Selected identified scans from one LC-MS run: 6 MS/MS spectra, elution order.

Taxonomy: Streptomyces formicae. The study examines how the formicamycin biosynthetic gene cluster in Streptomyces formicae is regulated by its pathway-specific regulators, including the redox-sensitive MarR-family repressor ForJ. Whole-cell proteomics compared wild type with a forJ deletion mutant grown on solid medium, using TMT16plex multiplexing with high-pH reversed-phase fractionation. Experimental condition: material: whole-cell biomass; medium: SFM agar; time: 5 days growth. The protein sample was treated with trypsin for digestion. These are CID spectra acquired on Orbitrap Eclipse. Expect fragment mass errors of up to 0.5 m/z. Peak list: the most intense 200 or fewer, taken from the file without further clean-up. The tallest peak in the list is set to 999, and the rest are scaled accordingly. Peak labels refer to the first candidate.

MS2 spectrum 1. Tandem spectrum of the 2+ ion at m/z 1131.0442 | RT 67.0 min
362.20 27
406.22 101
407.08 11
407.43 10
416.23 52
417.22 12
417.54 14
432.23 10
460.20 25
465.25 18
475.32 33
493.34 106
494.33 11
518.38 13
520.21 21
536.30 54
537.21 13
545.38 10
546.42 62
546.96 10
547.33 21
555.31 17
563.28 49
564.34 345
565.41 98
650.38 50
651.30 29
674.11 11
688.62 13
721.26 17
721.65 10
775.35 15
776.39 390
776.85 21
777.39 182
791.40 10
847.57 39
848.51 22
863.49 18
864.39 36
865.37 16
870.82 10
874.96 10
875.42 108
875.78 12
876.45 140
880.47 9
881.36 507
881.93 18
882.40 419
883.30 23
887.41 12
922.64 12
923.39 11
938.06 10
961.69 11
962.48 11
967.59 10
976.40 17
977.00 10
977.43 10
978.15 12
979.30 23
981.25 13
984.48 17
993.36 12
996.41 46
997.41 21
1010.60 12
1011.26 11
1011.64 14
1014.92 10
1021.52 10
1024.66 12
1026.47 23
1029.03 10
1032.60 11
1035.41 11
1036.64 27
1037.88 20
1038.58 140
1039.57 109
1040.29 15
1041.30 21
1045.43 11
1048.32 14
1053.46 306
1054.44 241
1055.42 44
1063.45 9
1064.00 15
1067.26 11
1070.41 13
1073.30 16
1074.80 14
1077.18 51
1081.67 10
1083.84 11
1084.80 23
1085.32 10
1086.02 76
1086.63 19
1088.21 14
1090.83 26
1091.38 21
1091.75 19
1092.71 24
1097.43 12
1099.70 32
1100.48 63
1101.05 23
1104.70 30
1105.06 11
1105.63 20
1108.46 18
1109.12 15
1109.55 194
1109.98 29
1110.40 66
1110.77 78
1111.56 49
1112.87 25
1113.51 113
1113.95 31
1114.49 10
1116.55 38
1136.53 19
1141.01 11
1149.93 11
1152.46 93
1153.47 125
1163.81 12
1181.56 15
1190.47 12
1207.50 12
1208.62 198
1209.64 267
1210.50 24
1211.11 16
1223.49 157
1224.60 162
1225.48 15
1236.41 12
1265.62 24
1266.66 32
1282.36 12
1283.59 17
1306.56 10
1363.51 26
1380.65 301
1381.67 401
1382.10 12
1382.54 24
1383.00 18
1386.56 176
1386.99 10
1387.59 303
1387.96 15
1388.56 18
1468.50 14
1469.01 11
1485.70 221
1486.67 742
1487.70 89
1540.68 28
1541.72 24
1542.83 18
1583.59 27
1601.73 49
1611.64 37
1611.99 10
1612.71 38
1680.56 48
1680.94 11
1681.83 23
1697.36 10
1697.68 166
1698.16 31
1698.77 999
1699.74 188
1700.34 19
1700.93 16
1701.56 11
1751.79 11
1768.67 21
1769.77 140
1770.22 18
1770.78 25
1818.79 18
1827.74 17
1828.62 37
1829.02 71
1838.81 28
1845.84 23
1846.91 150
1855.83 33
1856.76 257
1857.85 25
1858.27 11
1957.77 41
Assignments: y4 (416.23), y5 +F (563.28), y6 +S (650.38), y8 +C[Carbamidomethyl]A (881.36), y9 +D (996.41), y10 +G (1053.46), y11 +V (1152.46), y12 +A (1223.49), y13 +Y (1386.56), y14 +V (1485.70), y16 +PD (1697.68), y18 +SA (1855.83), b1 +[TMTpro]-T (406.22), b2 +S (493.34), b3 +A (564.34), b5 +PD (776.39), b6 +V (875.42), b7 +Y (1038.58), b8 +A (1109.55), b9 +V (1208.62), b10 +G (1265.62), b11 +D (1380.65), b12 +C[Carbamidomethyl] (1540.68), b13 +A (1611.64), b14 +S (1698.77), b15 +F (1845.84), y8-NH3 (864.39), y9-NH3 (979.30), y15-NH3 (1583.59), y18-NH3 (1838.81), b2-H2O (475.32), a3 (536.30), a6 (847.57), b1 13C (407.08), y4 13C (417.22), b2 13C (494.33), b3 13C (565.41), y8-NH3 13C (865.37), y9 13C (997.41), b7 13C (1039.57), y10 13C (1054.44), b12 13C (1541.72), b14 13C (1699.74)
Best hit: [TMTpro]-TSAPDVYAVGDC[Carbamidomethyl]ASFPSGR
Confidence: 99%
Other candidates: none close
PTMs: a TMTpro tag on the N-terminus and carbamidomethylation on C12; Bonds covered: 14 of 18; Residues whose order the peaks leave open: P4-D5, P16-R19

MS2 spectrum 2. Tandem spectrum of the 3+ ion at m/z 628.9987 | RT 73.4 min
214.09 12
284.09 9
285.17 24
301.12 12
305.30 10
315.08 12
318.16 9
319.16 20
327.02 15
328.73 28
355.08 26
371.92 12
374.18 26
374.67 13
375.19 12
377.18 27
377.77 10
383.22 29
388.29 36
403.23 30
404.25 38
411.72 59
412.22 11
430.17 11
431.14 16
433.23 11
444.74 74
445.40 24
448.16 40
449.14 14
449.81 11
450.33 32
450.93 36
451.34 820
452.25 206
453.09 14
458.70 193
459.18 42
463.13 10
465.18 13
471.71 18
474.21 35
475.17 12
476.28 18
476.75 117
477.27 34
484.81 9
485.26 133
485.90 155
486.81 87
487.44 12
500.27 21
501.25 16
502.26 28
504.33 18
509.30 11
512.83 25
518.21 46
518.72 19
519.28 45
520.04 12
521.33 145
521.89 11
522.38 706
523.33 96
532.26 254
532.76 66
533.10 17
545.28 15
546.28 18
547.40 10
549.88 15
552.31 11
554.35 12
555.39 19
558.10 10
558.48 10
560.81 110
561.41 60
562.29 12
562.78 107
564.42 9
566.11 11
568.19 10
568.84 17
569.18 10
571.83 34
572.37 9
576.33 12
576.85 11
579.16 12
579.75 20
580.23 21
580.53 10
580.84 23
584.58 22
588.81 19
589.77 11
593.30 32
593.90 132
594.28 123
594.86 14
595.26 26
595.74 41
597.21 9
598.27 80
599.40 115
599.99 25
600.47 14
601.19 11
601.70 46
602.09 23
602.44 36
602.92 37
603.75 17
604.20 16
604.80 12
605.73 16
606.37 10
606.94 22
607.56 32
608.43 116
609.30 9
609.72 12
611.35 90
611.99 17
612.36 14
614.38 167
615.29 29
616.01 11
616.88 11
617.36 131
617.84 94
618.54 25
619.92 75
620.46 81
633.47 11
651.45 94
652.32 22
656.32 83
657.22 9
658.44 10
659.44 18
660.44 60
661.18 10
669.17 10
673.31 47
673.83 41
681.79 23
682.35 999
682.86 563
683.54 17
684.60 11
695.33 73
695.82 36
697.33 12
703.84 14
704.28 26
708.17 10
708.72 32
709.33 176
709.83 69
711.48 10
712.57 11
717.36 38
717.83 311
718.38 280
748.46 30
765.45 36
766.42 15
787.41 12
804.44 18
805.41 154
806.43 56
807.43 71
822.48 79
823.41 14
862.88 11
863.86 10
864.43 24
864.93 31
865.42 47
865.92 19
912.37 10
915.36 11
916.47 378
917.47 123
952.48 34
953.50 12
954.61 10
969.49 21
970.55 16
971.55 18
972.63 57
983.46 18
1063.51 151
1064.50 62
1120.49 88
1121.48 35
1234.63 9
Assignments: y1 +K[TMTpro] (451.34), y2 +A (522.38), y3 +E (651.45), y4 +N (765.45), y5 +G (822.48), y5++ (411.72), y6 +F (969.49), y6++ (485.26), y10++ (717.36), b2 +[TMTpro]-M[Oxidation]F (599.40), b3 +G (656.32), b5 +PY (916.47), b5++ (458.70), b6 +F (1063.51), b6++ (532.26), b7 +G (1120.49), b7++ (560.81), b8++ +N (617.84), b9++ +E (682.35), y4-NH3 (748.46), y5-NH3 (805.41), y6-NH3++ or y6-H2O++ (476.75), y2 13C (523.33), y3 13C (652.32), b3 13C (657.22), y4 13C (766.42), y5-NH3 13C (806.43), y5 13C (823.41), b5 13C (917.47), y6 13C (970.55), b6 13C (1064.50), b7 13C (1121.48)
Best hit: [TMTpro]-M[Oxidation]FGPYFGNEAK[TMTpro]
Confidence: 99%
Other candidates: none close
PTMs: a TMTpro tag on the N-terminus, oxidation on M1 and a TMTpro tag on K11; Bonds covered: 9 of 10; Residues whose order the peaks leave open: P4-Y5

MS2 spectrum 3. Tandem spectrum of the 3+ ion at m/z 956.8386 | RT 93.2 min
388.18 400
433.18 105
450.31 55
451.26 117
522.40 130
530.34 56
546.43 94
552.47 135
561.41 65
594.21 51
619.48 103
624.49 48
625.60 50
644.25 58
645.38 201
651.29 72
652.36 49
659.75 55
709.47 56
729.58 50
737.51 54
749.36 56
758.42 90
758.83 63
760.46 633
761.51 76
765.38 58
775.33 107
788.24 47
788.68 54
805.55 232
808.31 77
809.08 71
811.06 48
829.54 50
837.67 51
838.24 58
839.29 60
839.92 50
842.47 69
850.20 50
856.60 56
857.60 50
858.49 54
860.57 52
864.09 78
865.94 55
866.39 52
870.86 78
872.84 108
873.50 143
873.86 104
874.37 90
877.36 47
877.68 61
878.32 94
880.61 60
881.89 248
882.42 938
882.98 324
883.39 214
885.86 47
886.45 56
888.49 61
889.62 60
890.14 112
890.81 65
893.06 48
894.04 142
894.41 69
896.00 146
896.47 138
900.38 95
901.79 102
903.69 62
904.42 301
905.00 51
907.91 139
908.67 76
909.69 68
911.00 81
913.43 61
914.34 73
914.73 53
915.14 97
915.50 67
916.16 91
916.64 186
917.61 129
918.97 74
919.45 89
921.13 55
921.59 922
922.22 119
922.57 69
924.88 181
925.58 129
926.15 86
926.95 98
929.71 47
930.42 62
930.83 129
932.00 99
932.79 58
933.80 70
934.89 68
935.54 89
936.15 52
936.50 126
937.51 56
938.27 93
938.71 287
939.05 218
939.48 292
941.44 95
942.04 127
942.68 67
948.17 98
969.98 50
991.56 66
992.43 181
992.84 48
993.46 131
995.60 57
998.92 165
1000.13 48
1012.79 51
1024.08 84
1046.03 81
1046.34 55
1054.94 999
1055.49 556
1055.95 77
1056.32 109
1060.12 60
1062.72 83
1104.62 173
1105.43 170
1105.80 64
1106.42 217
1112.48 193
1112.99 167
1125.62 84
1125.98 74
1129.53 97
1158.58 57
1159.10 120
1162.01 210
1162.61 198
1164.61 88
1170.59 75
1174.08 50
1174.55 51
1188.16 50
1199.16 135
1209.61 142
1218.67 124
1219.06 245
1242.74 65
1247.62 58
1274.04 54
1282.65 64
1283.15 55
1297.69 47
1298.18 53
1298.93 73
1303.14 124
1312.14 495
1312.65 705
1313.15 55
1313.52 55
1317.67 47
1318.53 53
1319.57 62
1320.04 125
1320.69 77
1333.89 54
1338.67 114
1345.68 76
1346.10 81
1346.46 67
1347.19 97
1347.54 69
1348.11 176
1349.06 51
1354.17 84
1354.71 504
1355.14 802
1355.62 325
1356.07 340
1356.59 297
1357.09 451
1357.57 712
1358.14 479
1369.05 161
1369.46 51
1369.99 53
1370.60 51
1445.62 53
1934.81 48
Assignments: y5 (619.48), y6 +R (775.33), y6++ (388.18), y15++ (811.06), y17++ +GT (890.14), y19++ +GC[Carbamidomethyl] (998.92), y20++ +L (1054.94), y21++ +D (1112.48), y22++ +V (1162.01), y23++ +I (1219.06), b1 +[TMTpro]-Q (433.18), b2 +I (546.43), b3 +V (645.38), b4 +D (760.46), b5 +L (873.50), b6 +G (930.42), b19++ (1125.62), b20++ +F (1199.16), b22++ +PE (1312.65), b23++ +A (1348.11), y6-NH3 (758.42), b8-H2O (1129.53), b4 13C (761.51)
Best hit: [TMTpro]-QIVDLGC[Carbamidomethyl]GTGAGTFALLDRFPEAR
Confidence: 99%
Other candidates: none close
PTMs: a TMTpro tag on the N-terminus and carbamidomethylation on C7; Bonds covered: 13 of 23; Residues whose order the peaks leave open: G8-T9, G10-D18, P21-E22

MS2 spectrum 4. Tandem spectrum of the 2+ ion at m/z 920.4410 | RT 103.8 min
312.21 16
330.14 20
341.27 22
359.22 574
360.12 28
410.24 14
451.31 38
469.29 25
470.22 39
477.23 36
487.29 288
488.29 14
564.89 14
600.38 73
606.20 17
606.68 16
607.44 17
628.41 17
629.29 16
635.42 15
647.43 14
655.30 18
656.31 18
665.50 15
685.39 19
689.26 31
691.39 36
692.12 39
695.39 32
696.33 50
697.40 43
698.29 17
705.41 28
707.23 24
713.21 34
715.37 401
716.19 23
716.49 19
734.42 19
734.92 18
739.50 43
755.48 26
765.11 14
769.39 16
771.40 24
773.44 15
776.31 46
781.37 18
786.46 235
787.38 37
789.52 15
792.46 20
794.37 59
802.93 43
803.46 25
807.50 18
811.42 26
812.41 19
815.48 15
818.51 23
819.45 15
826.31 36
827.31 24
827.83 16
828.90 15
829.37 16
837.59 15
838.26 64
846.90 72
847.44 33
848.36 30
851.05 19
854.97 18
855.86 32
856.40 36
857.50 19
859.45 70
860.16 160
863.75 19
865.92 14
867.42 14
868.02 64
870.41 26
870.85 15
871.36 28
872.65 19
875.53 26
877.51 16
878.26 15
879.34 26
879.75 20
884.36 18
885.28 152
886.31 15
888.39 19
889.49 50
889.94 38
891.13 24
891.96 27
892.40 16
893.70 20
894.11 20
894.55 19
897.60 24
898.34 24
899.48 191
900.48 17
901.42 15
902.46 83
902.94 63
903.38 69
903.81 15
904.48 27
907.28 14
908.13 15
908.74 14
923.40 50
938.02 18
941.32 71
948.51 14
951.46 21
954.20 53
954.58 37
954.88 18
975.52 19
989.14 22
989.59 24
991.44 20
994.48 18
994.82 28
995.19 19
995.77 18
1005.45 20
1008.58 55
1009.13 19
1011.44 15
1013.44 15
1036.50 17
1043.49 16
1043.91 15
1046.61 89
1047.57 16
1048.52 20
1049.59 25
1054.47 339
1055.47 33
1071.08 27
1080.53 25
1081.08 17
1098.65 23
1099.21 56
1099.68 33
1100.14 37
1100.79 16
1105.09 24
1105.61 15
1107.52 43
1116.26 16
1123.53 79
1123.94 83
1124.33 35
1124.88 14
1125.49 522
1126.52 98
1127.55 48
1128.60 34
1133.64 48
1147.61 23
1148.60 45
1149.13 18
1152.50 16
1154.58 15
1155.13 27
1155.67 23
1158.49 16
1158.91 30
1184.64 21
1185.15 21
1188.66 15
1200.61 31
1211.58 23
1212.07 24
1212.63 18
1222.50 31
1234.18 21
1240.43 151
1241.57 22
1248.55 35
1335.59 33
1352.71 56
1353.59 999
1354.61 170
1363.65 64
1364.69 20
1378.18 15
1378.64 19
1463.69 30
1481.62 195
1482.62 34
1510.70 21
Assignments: y3 +PSR (359.22), y4 +Q (487.29), y5 +L (600.38), y6 +D (715.37), y7 +A (786.46), y8 +L (899.48), y9 +F (1046.61), y10 +S (1133.64), y11 +D (1248.55), y12 +D (1363.65), y13 +F (1510.70), b3 +[Acetyl]-SSL (330.14), b4 +F (477.23), b6 +DD (707.23), b7 +S (794.37), b8 +F (941.32), b9 +L (1054.47), b10 +A (1125.49), b11 +D (1240.43), b12 +L (1353.59), b13 +Q (1481.62), y4-H2O (469.29), y4-NH3 (470.22), b6-H2O (689.26), b7-H2O (776.31), b8-H2O (923.40), b10-H2O (1107.52), b11-H2O (1222.50), b12-H2O (1335.59), b13-H2O (1463.69), y3 13C (360.12), y4 13C (488.29), y6 13C (716.19), y7 13C (787.38), y8 13C (900.48), y9 13C (1047.57), b9 13C (1055.47), b10 13C (1126.52), b11 13C (1241.57), b12 13C (1354.61), y12 13C (1364.69), b13 13C (1482.62)
Best hit: [Acetyl]-SSLFDDSFLADLQPSR
Confidence: 99%
Other candidates: none close
PTMs: acetylation on the N-terminus; Bonds covered: 11 of 15; Residues whose order the peaks leave open: S1-L3, P14-R16

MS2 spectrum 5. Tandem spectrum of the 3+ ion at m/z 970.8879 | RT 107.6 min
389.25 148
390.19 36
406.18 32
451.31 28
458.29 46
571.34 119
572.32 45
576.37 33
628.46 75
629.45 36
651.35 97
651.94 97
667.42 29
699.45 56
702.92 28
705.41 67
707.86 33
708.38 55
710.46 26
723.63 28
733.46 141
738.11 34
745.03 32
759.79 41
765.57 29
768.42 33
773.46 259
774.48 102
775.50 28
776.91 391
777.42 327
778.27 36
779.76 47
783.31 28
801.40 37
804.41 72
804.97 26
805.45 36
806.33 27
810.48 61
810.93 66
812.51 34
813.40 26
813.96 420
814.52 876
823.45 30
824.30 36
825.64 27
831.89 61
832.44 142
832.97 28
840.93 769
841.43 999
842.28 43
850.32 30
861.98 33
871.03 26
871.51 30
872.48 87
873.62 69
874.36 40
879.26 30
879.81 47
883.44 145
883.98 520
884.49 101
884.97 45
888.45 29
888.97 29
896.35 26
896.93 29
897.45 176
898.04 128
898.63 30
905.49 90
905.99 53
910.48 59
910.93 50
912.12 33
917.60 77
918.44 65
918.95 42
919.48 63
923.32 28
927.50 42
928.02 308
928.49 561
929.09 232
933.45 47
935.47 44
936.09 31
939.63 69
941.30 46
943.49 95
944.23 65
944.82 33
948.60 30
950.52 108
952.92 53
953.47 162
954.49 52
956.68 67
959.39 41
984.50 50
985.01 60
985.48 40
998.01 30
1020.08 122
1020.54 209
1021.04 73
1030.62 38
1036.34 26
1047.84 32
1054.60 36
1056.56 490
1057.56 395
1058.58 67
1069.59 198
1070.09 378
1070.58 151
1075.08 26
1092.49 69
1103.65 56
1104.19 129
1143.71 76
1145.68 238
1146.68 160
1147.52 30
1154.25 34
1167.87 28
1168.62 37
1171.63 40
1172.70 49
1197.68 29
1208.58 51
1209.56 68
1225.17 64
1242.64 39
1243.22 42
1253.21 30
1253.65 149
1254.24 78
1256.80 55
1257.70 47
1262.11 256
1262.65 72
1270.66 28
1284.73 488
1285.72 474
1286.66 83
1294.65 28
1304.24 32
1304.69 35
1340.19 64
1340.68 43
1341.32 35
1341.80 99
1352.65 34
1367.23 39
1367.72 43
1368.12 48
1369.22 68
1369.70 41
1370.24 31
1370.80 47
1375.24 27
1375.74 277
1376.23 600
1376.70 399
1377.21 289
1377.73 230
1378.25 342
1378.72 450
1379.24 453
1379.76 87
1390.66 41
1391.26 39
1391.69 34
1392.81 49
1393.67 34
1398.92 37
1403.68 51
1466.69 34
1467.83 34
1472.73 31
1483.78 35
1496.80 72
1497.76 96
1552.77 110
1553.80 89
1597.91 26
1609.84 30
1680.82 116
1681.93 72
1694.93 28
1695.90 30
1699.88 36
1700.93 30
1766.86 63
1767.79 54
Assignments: y3 +LTR (389.25), y7 (773.46), y8 +V (872.48), y9 +A (943.49), y10 +L (1056.56), y11 +D (1171.63), y12 +L (1284.73), y14 +PD (1496.80), y16++ +RL (883.98), b1 +[TMTpro]-T (406.18), b3 +GI (576.37), b4 +E (705.41), b5 +V (804.41), b6 +L (917.60), b7 +L (1030.62), b8 +D (1145.68), b9++ +R (651.35), b12++ +LPD (813.96), b14++ +LD (928.49), b16++ +LA (1020.54), b17++ +V (1070.09), b21++ (1262.11), y3 13C (390.19), y7 13C (774.48), y10 13C (1057.56), b8 13C (1146.68), y12 13C (1285.72)
Best hit: [TMTpro]-TGIEVLLDRLPDLDLAVPATDLTR
Confidence: 99%
Other candidates: none close
PTMs: a TMTpro tag on the N-terminus; Bonds covered: 16 of 23; Residues whose order the peaks leave open: G2-I3, P11-D12, P18-D21, L22-R24

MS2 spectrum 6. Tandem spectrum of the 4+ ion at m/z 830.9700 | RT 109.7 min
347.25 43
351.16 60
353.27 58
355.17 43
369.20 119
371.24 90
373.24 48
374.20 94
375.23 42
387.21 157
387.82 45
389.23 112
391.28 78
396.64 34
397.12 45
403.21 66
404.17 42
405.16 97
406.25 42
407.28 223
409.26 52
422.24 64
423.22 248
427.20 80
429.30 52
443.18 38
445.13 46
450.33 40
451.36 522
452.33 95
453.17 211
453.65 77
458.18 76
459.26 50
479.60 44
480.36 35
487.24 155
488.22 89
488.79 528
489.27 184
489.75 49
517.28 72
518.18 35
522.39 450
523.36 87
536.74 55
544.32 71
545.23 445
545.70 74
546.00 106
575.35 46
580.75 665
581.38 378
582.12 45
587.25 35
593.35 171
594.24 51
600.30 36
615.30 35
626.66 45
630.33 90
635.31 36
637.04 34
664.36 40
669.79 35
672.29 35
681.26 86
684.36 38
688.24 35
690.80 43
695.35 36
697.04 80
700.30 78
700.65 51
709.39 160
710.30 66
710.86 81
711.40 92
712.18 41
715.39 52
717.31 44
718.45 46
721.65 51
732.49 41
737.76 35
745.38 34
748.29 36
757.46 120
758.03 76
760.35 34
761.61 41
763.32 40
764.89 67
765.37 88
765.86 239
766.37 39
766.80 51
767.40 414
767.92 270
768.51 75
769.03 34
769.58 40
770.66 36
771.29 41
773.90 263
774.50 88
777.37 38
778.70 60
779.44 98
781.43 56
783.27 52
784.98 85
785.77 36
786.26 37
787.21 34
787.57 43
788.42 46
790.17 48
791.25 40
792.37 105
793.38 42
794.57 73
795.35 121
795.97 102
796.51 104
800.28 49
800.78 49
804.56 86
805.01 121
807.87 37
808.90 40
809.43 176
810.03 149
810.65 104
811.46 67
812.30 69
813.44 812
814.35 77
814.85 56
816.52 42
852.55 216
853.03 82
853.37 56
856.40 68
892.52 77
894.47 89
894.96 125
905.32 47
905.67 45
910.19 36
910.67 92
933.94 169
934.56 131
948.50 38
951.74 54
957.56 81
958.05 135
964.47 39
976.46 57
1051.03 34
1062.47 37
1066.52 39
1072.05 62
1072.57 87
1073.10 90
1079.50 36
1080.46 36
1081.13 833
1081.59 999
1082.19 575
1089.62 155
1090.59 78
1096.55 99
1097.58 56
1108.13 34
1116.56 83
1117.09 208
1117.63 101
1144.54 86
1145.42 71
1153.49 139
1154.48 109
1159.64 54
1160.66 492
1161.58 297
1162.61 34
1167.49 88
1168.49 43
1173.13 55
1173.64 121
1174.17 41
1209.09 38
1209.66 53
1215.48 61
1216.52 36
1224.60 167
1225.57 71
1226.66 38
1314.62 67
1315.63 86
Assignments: y1 +K[TMTpro] (451.36), y2 +A (522.39), y5 +DAA (779.44), y6 +L (892.52), y13++ (809.43), y15++ +IG (894.47), y18++ +PYL (1081.59), y19++ +A (1116.56), b6 (792.37), b8++ +LA (488.79), b9 +L (1089.62), b10 +A (1160.66), b15++ (852.55), b4 or y3 (593.35), y1 13C (452.33), y2 13C (523.36), b6 13C (793.38), b9 13C (1090.59), b10 13C (1161.58)
Best hit: [TMTpro]-GSGSAQLALAPYLIGPELDSALLDAAAK[TMTpro]
Confidence: 90%
Other candidates: none close
PTMs: a TMTpro tag on the N-terminus and a TMTpro tag on K28; Bonds covered: 10 of 27; Residues whose order the peaks leave open: G1-Q6, L7-A8, P11-L13, I14-G15, P16-L22, D24-A26